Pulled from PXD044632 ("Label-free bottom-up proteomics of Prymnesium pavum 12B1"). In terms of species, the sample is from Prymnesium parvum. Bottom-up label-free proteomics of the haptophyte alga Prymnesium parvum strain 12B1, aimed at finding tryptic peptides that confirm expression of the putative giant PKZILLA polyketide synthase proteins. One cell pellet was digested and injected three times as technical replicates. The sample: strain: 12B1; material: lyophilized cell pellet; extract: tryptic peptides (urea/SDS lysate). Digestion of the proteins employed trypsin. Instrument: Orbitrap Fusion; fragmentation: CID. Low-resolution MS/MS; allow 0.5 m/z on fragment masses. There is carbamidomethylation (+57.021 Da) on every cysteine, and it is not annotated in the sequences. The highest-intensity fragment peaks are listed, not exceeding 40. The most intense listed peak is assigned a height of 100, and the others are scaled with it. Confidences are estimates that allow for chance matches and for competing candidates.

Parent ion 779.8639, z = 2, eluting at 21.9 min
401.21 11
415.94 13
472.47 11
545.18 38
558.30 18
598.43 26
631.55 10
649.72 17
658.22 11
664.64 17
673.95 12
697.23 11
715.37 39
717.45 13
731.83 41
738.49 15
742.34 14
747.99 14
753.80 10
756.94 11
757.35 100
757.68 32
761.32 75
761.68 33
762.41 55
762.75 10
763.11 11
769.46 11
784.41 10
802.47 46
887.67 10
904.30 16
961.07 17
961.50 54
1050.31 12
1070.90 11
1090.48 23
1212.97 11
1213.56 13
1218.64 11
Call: IVQQEGM[Oxidation]PDAQNGR [near certain, 99%]
Chemical formula: C62H103N21O24S | Calculated monoisotopic mass: 1557.7206 Da | Precursor mass error: -4.7 ppm | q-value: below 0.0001 | From protein: RNA helicase (AB1Y20_015818, A0AB34JYU7) | Residues: 443-456 | Organism: Prymnesium parvum | Observed mass: 1557.713 Da
Annotation:
757.35 y7
961.50 y9
802.47 b7
545.18 y5
598.43 b5
1090.48 y10
904.30 y8
1213.56 b11
673.95 y12(2+)
1218.64 y11
784.41 b7-H2O